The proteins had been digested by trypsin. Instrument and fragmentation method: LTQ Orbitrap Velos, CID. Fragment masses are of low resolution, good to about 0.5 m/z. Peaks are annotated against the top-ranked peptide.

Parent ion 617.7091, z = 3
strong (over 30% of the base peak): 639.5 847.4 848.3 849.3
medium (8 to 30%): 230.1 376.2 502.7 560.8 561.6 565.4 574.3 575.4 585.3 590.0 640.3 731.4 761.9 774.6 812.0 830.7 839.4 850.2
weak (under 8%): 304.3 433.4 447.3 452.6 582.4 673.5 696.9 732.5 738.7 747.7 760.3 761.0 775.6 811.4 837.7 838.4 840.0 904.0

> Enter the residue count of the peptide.
Number of residues: 11.

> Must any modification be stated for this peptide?
Yes. Modification entry: a TMT 6/10/11-plex tag on the N-terminus, a TMT 6/10/11-plex tag on K10 and a TMT 6/10/11-plex tag on K11.

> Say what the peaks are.
847.4 = b6, 848.3 = b6 iso1, 639.5 = y8(2+), 574.3 = b3, 376.2 = y1, 230.1 = b2(2+), 590.0 = y7(2+), 575.4 = b3 iso1, 452.6 = y4(2+), 696.9 = y9(2+), 738.7 = b10(2+), 673.5 = b4, 760.3 = b5, 761.0 = y10(2+)

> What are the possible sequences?
(tmt)-TQDVSSTGLK(tmt)K(tmt) (firm)